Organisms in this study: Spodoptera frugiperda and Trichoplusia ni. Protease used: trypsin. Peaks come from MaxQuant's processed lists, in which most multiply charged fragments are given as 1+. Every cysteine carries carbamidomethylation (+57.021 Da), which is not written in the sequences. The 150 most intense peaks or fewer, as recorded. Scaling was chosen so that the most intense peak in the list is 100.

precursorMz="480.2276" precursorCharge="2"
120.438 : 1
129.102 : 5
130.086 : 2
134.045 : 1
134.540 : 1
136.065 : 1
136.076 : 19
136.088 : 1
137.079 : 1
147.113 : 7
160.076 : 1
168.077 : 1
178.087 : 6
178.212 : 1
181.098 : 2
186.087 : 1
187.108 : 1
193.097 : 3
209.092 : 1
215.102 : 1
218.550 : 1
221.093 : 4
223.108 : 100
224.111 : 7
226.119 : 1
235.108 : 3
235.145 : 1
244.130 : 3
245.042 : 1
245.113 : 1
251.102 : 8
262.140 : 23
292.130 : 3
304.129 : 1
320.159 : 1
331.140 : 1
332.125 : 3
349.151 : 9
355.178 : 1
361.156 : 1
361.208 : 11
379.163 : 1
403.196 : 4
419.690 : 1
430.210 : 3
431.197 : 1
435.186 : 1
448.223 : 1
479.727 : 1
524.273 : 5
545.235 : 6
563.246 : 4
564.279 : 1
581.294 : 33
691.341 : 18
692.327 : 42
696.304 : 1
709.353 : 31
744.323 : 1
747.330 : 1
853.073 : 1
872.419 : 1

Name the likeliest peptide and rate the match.
  SYQGYVDK [99%]

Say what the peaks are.
y1-H2O (129.102); y1-NH3 (130.086); Imm-Y (136.076); Imm-Y isotope (137.079); y1 (147.113); QG internal (186.087); VD-CO internal (187.108); GY-CO internal (193.097); VD internal (215.102); GY internal (221.093); a2 (223.108); a2 isotope (224.111); y2-H2O (244.130); y2-NH3 (245.113); b2 (251.102); y2 (262.140); YQ internal (292.130); GYV internal (320.159); YQG internal (349.151); y6^2 (355.178); y3 (361.208); b3 (379.163); GYVD internal (435.186); QGYV internal (448.223); y4 (524.273); y5 (581.294); y6-H2O (691.341); y6-NH3 (692.327); y6 (709.353); y7 (872.419)

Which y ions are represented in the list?
y1, y2, y3, y4, y5, y6 and y7.

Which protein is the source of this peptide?
Protein ROP isoform X1 (LOC113492505, A0A7E5VBW4, Trichoplusia ni), residues 353 to 360.

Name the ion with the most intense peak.
The ion observed at m/z 223.108 is a2. It represents the first 2 residues (SY), charge 1+, minus CO.